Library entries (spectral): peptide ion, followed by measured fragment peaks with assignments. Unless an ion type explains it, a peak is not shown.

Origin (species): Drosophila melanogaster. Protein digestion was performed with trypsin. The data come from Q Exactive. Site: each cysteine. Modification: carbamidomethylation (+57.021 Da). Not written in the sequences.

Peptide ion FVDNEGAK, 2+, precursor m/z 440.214
102.055 : 0.020 = Imm-E
120.081 : 1.000 = Imm-F
129.103 : 0.154 = y1-H2O
130.087 : 0.041 = y1-NH3
147.113 : 0.041 = y1
215.102 : 0.011 = internal-VD
218.150 : 0.021 = y2
219.149 : 0.478 = a2
230.077 : 0.025 = internal-DN
244.093 : 0.022 = internal-NE
247.144 : 0.013 = b2
275.171 : 0.128 = y3
386.202 : 0.015 = y4-H2O
404.209 : 0.013 = y4
518.256 : 0.084 = y5
616.261 : 0.076 = y6-NH3
633.286 : 0.582 = y6
732.350 : 0.102 = y7
Probability: 99%

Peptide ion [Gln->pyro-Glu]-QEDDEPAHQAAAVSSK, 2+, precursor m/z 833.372
110.072 : 0.022 = Imm-H
129.103 : 0.049 = y1-H2O
130.086 : 0.037 = y1-NH3
147.113 : 0.055 = y1
234.145 : 0.084 = y2
241.082 : 0.010 = b2
245.078 : 0.030 = internal-ED
303.169 : 0.013 = y3-H2O
321.177 : 0.176 = y3
356.112 : 0.013 = b3
420.247 : 0.022 = y4
471.134 : 0.089 = b4
491.282 : 0.025 = y5
562.321 : 0.040 = y6
576.292 : 0.011 = internal-PAHQAA
589.805 : 0.023 = y12-NH3++
600.183 : 0.035 = b5
633.351 : 0.055 = y7
744.385 : 0.014 = y8-NH3
761.422 : 0.054 = y8
824.867 : 0.060 = prec-NH3++
877.328 : 0.019 = a8
898.471 : 0.158 = y9
905.328 : 0.056 = b8
969.501 : 0.017 = y10
1033.383 : 0.030 = b9
1066.564 : 0.393 = y11
1104.416 : 0.045 = b10
1175.465 : 0.048 = b11
1177.598 : 0.100 = y12-H2O
1195.610 : 0.024 = y12
1246.505 : 0.124 = b12
1310.637 : 0.057 = y13
1345.562 : 0.063 = b13
1414.587 : 0.013 = b14-H2O
1665.734 : 1.000 = prec
Probability: 99%

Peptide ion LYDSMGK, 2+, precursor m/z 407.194
104.053 : 0.086 = Imm-M
129.102 : 0.334 = y1-H2O
136.076 : 1.000 = Imm-Y
147.113 : 0.177 = y1
186.124 : 0.079 = y2-H2O
187.108 : 0.020 = y2-NH3
203.065 : 0.035 = internal-DS
204.134 : 0.445 = y2
249.160 : 0.409 = a2
335.176 : 0.114 = y3
348.120 : 0.021 = internal-YDS-H2O
366.129 : 0.038 = internal-YDS
391.127 : 0.031 = internal-DSMG
422.208 : 0.242 = y4
519.229 : 0.029 = y5-H2O
537.235 : 0.374 = y5
700.293 : 0.141 = y6
Probability: 99%

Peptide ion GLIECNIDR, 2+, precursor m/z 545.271
102.055 : 0.031 = Imm-E
143.118 : 0.436 = a2
158.092 : 0.032 = y1-NH3
171.113 : 0.199 = b2
175.119 : 0.325 = y1
284.196 : 0.118 = b3
290.145 : 0.137 = y2
403.226 : 0.026 = y3
517.272 : 0.214 = y4
660.278 : 0.042 = y5-NH3
677.303 : 0.645 = y5
788.331 : 0.153 = y6-H2O
806.343 : 1.000 = y6
919.422 : 0.197 = y7
Probability: 99%

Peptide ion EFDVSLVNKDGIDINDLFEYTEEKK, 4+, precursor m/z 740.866
102.055 : 0.134 = a1
120.081 : 1.000 = Imm-F
129.102 : 0.637 = y1-H2O
130.086 : 0.122 = y1-NH3
136.075 : 0.131 = Imm-Y
147.113 : 0.299 = y1
249.123 : 0.730 = a2
259.107 : 0.376 = b2-H2O
275.208 : 0.250 = y2
277.119 : 0.117 = b2
343.163 : 0.198 = internal-DIN
374.133 : 0.648 = b3-H2O
458.188 : 0.226 = internal-DIND
473.200 : 0.143 = b4-H2O
537.260 : 0.175 = y8++
634.341 : 0.253 = y5
757.375 : 0.131 = y19+++
797.402 : 0.400 = y6
822.383 : 0.331 = y13++
907.436 : 0.141 = y15++
926.455 : 0.667 = y7
1073.520 : 0.886 = y8
1186.574 : 0.284 = b11-H2O
1301.619 : 0.204 = y10
1528.740 : 0.280 = y12
2383.202 : 0.421 = y20
Probability: 99%